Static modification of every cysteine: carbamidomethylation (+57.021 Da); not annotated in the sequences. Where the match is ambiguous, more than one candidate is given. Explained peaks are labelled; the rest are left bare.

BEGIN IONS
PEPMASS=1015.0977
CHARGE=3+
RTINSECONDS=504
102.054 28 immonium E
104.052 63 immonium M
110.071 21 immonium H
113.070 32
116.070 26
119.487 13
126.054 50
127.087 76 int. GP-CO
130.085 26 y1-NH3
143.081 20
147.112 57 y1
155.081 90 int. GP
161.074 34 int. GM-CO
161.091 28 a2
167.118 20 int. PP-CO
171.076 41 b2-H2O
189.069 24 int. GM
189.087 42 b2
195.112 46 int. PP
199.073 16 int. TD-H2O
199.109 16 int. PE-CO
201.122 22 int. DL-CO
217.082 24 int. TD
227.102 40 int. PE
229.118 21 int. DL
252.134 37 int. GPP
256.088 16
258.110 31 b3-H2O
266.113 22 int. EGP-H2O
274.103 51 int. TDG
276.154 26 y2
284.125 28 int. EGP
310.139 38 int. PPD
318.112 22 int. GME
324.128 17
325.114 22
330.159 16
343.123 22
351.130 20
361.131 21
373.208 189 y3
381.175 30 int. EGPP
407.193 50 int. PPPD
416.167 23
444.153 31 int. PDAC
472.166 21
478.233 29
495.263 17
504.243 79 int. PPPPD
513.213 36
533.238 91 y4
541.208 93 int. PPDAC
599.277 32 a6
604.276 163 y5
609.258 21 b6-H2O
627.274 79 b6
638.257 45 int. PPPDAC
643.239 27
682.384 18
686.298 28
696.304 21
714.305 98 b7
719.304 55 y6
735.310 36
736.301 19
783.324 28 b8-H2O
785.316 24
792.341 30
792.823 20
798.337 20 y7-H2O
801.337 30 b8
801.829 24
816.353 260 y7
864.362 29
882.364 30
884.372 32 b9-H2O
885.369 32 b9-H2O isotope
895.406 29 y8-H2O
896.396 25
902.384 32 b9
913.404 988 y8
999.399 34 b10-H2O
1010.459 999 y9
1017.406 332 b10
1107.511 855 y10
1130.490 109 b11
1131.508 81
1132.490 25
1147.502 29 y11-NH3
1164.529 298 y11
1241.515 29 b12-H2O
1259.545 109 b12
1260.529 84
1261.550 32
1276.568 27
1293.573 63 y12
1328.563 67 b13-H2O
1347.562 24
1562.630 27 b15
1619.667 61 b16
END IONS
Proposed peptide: STSVDHSSTDLESTDGMEGPPPPDACPEK
Confidence: firm
PTMs: only the fixed ones | Elemental formula: C123H191N33O53S2 | Theoretical neutral mass: 3042.2706 Da | Precursor mass error: +0.2 ppm | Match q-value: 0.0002 | Observed mass: 3042.271 Da

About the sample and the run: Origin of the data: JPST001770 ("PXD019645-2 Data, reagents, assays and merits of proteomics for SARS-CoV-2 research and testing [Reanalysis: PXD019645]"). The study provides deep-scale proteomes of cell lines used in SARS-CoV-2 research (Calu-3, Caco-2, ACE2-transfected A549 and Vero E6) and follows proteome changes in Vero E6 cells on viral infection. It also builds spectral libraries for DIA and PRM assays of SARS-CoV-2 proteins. Digestion of the proteins employed trypsin. MS instrument: Orbitrap Fusion Lumos.